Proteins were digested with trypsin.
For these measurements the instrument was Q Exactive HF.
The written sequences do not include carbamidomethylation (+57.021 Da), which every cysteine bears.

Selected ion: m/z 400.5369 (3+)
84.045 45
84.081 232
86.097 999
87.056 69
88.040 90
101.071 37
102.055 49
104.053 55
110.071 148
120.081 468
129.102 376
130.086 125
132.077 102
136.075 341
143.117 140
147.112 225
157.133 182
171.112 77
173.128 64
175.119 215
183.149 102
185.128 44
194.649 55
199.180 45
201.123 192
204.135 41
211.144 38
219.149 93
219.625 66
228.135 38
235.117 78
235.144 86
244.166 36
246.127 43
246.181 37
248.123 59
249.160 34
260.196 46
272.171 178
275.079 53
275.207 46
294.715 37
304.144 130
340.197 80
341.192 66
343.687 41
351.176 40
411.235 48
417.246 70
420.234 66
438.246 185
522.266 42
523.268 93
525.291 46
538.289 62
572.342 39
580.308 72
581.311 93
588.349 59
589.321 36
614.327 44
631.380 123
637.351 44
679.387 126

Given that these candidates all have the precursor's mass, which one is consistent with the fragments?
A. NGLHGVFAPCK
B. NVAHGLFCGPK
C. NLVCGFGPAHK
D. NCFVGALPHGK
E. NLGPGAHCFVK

Answer: D, NCFVGALPHGK. b and y ions matched: 1 for A, 2 for B, 2 for C, 8 for D and 3 for E.

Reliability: firm
Labelled peaks:
84.081  imm(K-NH3)
86.097  imm(L/I)
87.056  a1
110.071  imm(H)
120.081  imm(F)
129.102  y1-H2O
130.086  y1-NH3
147.112  y1
204.135  y2
219.625  y4(2+)
228.135  VGA internal
275.079  b2
340.197  y7(2+)
341.192  y3
420.234  y4-H2O
438.246  y4
679.387  y7